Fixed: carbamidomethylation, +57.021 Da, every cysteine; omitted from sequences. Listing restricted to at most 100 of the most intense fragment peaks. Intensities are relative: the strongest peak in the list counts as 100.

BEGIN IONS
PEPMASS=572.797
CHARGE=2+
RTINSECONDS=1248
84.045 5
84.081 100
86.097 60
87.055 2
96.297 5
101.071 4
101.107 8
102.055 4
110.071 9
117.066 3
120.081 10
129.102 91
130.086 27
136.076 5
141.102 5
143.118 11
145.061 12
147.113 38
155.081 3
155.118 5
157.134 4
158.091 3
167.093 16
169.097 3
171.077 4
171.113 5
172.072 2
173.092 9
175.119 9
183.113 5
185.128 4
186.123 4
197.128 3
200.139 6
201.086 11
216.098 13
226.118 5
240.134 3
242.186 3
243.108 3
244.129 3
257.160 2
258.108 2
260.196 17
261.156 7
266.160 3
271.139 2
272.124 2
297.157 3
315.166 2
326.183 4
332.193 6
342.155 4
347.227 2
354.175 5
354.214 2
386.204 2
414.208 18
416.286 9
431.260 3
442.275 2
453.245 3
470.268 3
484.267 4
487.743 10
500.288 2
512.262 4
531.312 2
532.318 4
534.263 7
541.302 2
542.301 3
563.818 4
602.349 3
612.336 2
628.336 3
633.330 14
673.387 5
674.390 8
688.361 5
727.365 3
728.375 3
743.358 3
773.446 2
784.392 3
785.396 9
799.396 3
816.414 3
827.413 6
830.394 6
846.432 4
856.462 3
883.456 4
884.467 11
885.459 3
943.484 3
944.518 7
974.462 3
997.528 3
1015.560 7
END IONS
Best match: SGALQEQVANK
ID confidence: high
Molecular formula: C47H81N15O18 | Monoisotopic mass: 1143.5884 Da | Explained intensity: 50%
Peak assignments: 84.081 -> K-NH3 immonium; 129.102 -> y1-H2O; 86.097 -> L/I immonium; 147.113 -> y1; 130.086 -> y1-NH3; 216.098 -> b3; 145.061 -> b2; 101.107 -> K immonium; 261.156 -> y2; 332.193 -> y3; 688.361 -> y6; 84.045 -> E-H2O immonium; 102.055 -> E immonium; 101.071 -> Q immonium; 799.396 -> y7-NH3; 816.414 -> y7; 244.129 -> y2-NH3; 431.260 -> y4; 117.066 -> a2; 87.055 -> N immonium; 315.166 -> y3-NH3

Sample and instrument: organism=Escherichia coli. Proteins were proteolysed with trypsin. Fragment spectra were generated by HCD and measured on Q Exactive.